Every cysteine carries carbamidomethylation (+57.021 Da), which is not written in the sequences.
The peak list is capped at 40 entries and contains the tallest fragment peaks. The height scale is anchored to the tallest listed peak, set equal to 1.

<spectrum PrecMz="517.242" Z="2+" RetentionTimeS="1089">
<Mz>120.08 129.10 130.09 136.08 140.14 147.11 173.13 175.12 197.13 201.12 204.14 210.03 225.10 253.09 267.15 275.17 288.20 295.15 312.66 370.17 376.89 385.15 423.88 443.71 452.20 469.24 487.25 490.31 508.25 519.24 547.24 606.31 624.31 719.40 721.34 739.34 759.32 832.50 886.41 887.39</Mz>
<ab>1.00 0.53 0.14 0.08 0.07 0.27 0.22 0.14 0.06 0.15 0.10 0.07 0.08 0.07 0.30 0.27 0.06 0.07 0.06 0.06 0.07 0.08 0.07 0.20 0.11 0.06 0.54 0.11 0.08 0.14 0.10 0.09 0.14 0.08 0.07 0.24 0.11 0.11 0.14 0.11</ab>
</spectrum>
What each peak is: y1 at 147.11; y2 at 204.14; y3 at 275.17; y5 at 487.25; y6 at 624.31; y6²⁺ at 312.66; y7 at 739.34; y7²⁺ at 370.17; y8 at 886.41; y8²⁺ at 443.71; b2 at 295.15; b4 at 547.24; b6 at 759.32; y1-H2O at 129.10; y1-NH3 at 130.09; y5-H2O at 469.24; y6-H2O at 606.31; y7-H2O at 721.34; a2 at 267.15; a4 at 519.24; int. DH-CO at 225.10; int. DH at 253.09; imm F at 120.08
Putative peptide: FFDHPDAGK
ID confidence: 0.99
Mods: none
Molecular formula: C48H64N12O14
Monoisotopic mass: 1032.4665 Da
Share of listed intensity explained: 74%
Precursor neutral mass: 1032.469 Da
Stretches of unproven order: P5-D6

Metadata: Digestion was done with trypsin. Spectra were recorded on LTQ Orbitrap Elite using HCD fragmentation.